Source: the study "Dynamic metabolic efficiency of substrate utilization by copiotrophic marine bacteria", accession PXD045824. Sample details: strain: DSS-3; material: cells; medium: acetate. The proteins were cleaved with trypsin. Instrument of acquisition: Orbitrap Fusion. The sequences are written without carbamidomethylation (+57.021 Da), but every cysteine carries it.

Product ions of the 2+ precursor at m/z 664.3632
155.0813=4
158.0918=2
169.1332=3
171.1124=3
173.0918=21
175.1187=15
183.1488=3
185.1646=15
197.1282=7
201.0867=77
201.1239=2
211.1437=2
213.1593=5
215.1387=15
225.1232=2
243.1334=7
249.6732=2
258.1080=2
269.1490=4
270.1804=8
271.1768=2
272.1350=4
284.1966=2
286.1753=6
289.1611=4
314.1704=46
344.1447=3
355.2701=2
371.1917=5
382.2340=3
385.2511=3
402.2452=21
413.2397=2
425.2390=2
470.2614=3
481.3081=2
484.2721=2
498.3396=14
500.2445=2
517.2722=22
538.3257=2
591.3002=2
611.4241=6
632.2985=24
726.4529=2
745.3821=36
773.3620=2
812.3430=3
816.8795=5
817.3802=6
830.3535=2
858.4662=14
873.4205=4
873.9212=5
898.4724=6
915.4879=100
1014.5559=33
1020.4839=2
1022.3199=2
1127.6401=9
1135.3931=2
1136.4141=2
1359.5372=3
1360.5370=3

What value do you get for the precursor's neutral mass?
1326.712 Da, where the mass equals 2 times (m/z − 1.00728).

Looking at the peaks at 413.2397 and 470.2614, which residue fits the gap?
The two peaks differ by 57.0217; this matches glycine (G), residue mass 57.0215.

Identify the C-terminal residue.
Arginine (R).

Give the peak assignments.
y1: 175.1187
y2: 289.1611
y3: 402.2452
y4: 517.2722
y5: 632.2985
y6: 745.3821
y7: 858.4662
y8: 915.4879
y9: 1014.5559
y10: 1127.6401
b2: 201.0867
b3: 314.1704
b4: 413.2397
b5: 470.2614
y1-NH3: 158.0918
y2-NH3: 272.1350
y4-NH3: 500.2445
a2: 173.0918
a3: 286.1753
internal-GL: 171.1124
internal-LV-CO: 185.1646
internal-LV: 213.1593
internal-EL-CO: 215.1387
internal-EL-H2O: 225.1232
internal-EL: 243.1334
internal-LVG: 270.1804
internal-GLL: 284.1966
internal-LDD: 344.1447

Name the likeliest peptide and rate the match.
1. AELVGLLDDLNR (very high, 99%)

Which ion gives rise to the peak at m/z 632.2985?
That peak, m/z 632.2985, is y5: the last 5 residues (DDLNR), charge 1+.

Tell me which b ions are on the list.
b2, b3, b4 and b5.

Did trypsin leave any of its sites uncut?
No missed cleavages.